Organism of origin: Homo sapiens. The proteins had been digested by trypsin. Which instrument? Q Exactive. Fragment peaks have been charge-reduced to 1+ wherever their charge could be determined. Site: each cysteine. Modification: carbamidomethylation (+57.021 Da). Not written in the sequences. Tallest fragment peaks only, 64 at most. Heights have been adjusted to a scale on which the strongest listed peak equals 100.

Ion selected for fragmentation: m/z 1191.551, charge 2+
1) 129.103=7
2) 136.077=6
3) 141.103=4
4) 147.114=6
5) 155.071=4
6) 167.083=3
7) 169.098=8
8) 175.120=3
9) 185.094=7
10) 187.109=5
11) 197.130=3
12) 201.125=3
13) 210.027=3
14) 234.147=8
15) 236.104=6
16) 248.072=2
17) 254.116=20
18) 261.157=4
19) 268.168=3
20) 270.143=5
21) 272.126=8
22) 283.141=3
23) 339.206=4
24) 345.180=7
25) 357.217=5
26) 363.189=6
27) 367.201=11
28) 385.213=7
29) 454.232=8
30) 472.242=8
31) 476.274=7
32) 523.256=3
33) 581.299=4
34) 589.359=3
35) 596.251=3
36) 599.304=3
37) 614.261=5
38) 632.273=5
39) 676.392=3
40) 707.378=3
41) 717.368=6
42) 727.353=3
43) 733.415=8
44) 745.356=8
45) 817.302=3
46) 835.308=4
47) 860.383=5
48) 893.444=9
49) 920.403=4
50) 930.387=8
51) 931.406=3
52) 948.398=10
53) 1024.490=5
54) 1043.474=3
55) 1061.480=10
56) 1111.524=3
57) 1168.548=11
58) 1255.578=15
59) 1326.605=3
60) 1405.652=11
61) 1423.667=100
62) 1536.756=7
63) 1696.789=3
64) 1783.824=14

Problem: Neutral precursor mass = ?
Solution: 2381.087 Da, from (m/z − 1.00728) × 2.

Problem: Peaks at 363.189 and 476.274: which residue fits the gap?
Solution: The spacing of 113.085 matches leucine or isoleucine (L/I), whose residue mass is 113.084.

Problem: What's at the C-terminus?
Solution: Lysine [K].

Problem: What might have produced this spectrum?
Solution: DVPSSLSCLPASGSMCGSLIESK, 0.99

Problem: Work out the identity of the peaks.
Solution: y1-H2O+ at 129.103, internal-PA-CO at 141.103, y1+ at 147.114, internal-PS-H2O at 167.083, internal-PA at 169.098, internal-PS at 185.094, a2+ at 187.109, internal-VP at 197.130, internal-SL at 201.125, y2+ at 234.147, internal-SC at 248.072, internal-PSS-H2O at 254.116, internal-PSS at 272.126, y3-H2O+ at 345.180, y3+ at 363.189, internal-PSSL at 385.213, internal-PSSLS at 472.242, y4+ at 476.274, b6-H2O+ at 581.299, y5+ at 589.359, b6+ at 599.304, internal-PSSLSC at 632.273, y6+ at 676.392, y7+ at 733.415, y8+ at 893.444, y9+ at 1024.490, y10+ at 1111.524, y11+ at 1168.548, y12+ at 1255.578, y13+ at 1326.605, y14-H2O+ at 1405.652, y14+ at 1423.667, y15+ at 1536.756, y16+ at 1696.789, y17+ at 1783.824

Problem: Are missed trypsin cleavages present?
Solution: Missed sites: 0.

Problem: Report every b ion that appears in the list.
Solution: b6.

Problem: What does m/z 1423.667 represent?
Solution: At m/z 1423.667 the ion is y14+, which denotes the last 14 residues (PASGSMCGSLIESK), charge 1+.

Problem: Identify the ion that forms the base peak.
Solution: The signal at m/z 1423.667 corresponds to y14+, namely the last 14 residues (PASGSMCGSLIESK), charge 1+.